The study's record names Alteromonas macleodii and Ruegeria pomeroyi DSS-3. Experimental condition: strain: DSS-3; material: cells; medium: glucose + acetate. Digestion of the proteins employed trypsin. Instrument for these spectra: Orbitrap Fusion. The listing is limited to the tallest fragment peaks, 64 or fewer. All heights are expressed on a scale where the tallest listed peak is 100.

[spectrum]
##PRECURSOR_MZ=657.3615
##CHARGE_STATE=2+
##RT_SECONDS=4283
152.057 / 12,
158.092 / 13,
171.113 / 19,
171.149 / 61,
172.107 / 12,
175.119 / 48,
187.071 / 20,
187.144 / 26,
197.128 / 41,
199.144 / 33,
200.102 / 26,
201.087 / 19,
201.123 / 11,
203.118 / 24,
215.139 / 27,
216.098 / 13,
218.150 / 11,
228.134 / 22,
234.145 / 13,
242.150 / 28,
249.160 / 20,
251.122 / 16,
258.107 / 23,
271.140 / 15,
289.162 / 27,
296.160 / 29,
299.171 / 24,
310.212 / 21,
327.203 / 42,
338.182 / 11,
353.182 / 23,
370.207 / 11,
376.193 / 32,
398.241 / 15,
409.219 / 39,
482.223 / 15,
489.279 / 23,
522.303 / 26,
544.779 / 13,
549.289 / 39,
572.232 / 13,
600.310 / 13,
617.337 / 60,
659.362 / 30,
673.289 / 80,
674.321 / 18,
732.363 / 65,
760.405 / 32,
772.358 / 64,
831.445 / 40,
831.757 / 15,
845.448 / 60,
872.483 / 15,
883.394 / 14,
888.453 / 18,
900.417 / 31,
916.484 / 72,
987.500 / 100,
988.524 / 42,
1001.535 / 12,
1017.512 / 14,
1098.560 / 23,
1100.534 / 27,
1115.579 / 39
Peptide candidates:
1. VVQAALDQLSGGR [0.99]
Modifications: none
Chemical formula: C55H96N18O19
Monoisotopic mass: 1312.7099 Da
Precursor mass error: -1.1 ppm
Intensity explained: 39%
Backbone bonds with an ion: 10 of 12
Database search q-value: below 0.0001
Protein: Efflux ABC transporter, transmembrane ATP-binding protein (SPO3030, Q5LP22)
Protein positions: 555-567
Neutral mass: 1312.708 Da
Order not shown by the fragments: none
Peak annotations: y1 175.119; y3 289.162; y4 376.193; y5 489.279; y6 617.337; y7 732.363; y8 845.448; y9 916.484; y11 1115.579; b2 199.144; b3 327.203; b4 398.241; y1-NH3 158.092; y6-NH3 600.310; y11-NH3 1098.560; y11-H2O²⁺ 549.289; a2 171.149; int(QAA) 271.140; int(VQA) 299.171; int(VQAA) 370.207